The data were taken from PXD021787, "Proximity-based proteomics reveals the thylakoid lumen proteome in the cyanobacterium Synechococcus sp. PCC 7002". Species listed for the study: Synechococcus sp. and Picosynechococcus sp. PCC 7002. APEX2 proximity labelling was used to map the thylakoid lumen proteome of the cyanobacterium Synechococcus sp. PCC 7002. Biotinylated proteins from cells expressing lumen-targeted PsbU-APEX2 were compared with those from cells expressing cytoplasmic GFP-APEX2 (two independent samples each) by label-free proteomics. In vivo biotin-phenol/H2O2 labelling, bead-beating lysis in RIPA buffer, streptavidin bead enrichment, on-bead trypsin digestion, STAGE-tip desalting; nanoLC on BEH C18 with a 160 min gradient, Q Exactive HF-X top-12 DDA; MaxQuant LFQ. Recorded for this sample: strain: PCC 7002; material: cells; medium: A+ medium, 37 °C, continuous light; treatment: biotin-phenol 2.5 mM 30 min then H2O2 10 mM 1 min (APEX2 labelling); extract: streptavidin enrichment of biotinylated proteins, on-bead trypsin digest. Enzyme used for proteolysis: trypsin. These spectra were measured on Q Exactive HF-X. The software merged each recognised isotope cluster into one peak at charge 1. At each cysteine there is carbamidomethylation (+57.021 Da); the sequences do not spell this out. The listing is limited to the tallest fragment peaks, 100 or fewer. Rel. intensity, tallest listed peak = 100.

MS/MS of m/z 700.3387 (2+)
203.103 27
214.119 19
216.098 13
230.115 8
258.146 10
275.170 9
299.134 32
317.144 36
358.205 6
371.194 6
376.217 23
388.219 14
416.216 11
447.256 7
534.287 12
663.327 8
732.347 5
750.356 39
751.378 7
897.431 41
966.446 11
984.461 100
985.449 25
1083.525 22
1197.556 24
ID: TTNVSFSESATQK (firm)
Molecular formula: C58H94N16O24; Share of listed intensity explained: 93%; Bonds covered: 10 of 12; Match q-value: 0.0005; Protein match: Phycobiliprotein ApcE (apcE, O68973); Protein positions: 520-532; Observed mass: 1398.663 Da; Residues the ladder does not order: Q12-K13
Peak identities: 275.170 y2, 376.217 y3, 447.256 y4, 534.287 y5, 663.327 y6, 750.356 y7, 897.431 y8, 984.461 y9, 1083.525 y10, 1197.556 y11, 203.103 b2, 317.144 b3, 416.216 b4, 258.146 y2-NH3, 358.205 y3-H2O, 732.347 y7-H2O, 966.446 y9-H2O, 299.134 b3-H2O, 388.219 a4, 214.119 internal NV, 216.098 internal TN, 230.115 internal TQ